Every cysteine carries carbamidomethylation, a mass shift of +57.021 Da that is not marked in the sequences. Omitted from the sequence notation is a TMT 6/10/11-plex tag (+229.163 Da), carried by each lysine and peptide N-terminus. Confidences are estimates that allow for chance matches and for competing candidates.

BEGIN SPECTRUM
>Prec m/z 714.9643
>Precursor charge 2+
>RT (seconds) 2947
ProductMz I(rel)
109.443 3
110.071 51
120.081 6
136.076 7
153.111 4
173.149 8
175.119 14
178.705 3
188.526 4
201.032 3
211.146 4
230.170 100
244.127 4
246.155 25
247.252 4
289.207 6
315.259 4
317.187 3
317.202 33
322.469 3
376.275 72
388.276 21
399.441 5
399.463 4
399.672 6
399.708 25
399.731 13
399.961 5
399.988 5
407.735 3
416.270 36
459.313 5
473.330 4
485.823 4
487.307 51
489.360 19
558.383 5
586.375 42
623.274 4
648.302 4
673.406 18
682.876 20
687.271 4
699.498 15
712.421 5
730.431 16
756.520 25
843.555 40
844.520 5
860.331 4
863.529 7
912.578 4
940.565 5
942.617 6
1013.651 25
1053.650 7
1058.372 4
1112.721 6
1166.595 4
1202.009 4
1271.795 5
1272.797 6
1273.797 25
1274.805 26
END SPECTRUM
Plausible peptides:
#1 SVAVSGPLLK (0.99)
Chemical formula: C60[13C]8H119N13[15N]2O17
Theoretical neutral mass: 1427.9117 Da
Error: +1.6 ppm
Share of listed intensity explained: 62%
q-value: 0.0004
Protein: Patatin-like phospholipase domain-containing protein 7 (Pnpla7, Q5BK26)
Protein positions: 364-373
Order taken from the database: P7-L8
Assignments:
211.15: int PL
230.17: tag ion
244.13: int VSG
289.21: a1
317.20: b1
376.28: y1
388.28: a2
416.27: b2
459.31: a3
487.31: b3
489.36: y2
558.38: a4
586.38: b4
673.41: b5
699.50: y4
712.42: b6-H2O
730.43: b6
756.52: y5
843.56: y6
940.57: b8
942.62: y7
1013.65: y8
1053.65: b9
1112.72: y9

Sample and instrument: Species of origin: Rattus norvegicus. Protein digestion was performed with trypsin. Instrument = Q Exactive; fragmentation = HCD.